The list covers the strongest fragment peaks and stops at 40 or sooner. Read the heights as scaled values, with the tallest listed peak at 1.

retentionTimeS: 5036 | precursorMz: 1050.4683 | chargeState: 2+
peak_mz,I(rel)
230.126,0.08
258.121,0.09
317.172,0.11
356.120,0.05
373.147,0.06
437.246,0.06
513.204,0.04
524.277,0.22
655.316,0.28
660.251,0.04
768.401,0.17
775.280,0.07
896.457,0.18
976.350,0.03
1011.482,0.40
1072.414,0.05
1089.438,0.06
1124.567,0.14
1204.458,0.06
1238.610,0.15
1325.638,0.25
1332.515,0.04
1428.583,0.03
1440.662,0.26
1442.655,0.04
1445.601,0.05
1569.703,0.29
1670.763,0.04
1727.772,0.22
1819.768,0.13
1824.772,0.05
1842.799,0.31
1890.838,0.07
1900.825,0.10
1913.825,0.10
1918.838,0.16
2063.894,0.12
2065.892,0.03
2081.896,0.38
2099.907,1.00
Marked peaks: precursor 2099.907, y8 1011.482, y16 1842.799, y13 1569.703, y5 655.316, y12 1440.662, y11 1325.638, y4 524.277, y15 1727.772, y7 896.457, y6 768.401, b17 1918.838, y10 1238.610, y9 1124.567, b16 1819.768, y17 1913.825, b17-H2O 1900.825, b2 258.121, a2 230.126, a17 1890.838, b7 775.280, b10 1089.438, y3 437.246, b11 1204.458, b3 373.147, y16-H2O 1824.772, b13 1445.601, b10-NH3 1072.414, y14 1670.763, b6 660.251, b12 1332.515, b5-H2O 513.204, b13-NH3 1428.583, b9 976.350
Likeliest peptide: WADGTEDSNIDQLMSRVY - 99%
PTMs: none; Theoretical neutral mass: 2098.9266 Da; Mass error: -2.2 ppm; Matched intensity: 88%; Cleavages seen: 17 of 17; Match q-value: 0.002; Protein: Neuropeptide-Like Protein (nlp-49, Q95YA3); Position in protein: 17-34

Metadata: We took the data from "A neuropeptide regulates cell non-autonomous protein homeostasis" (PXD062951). The sample was prepared from Caenorhabditis elegans. Experimental condition: material: whole worms (adult hermaphrodites); time: day 2 of adulthood; medium: liquid culture with E. coli OP50; extract: methanol/water/acetic acid peptide extract, delipidated, size-excluded, C18 desalted. Digestion enzyme: none used. Recorded on Q Exactive.